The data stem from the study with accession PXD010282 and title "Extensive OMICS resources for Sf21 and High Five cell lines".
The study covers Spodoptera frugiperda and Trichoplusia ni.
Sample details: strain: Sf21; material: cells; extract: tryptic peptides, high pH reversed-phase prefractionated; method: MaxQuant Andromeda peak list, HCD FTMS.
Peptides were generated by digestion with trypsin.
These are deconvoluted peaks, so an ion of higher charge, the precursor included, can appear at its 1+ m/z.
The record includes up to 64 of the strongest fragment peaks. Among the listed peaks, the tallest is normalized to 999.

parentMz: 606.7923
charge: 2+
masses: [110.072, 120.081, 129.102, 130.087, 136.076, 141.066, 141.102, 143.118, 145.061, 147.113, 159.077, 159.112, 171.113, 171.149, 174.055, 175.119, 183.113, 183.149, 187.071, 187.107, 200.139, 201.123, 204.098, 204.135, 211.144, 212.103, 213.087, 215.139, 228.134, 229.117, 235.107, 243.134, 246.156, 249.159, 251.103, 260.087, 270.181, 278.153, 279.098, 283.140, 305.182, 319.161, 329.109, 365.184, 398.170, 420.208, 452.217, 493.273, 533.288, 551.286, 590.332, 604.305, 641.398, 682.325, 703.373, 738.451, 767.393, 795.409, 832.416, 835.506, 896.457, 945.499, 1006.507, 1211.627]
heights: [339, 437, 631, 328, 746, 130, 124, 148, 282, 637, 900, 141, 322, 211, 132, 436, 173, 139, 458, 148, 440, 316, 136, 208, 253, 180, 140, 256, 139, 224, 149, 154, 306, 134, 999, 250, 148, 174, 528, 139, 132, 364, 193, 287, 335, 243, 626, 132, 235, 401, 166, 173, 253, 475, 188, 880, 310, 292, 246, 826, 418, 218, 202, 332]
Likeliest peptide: SGDSVSFLTN(deam)GK
Probability: 0.98
Also possible: none
Modified residues: deamidation on N10
Molecular formula: C51H81N13O21
Explained intensity: 21%
Bonds covered: 8 of 11
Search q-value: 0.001
Ion assignments:
y1 147.113
y1-H2O 129.102
imm. F 120.081
y3 319.161
y1-NH3 130.087
y7 767.393
b2 145.061
b3 260.087
y4 420.208
y5 533.288
y2 204.135
b4-H2O 329.109
y2-NH3 187.107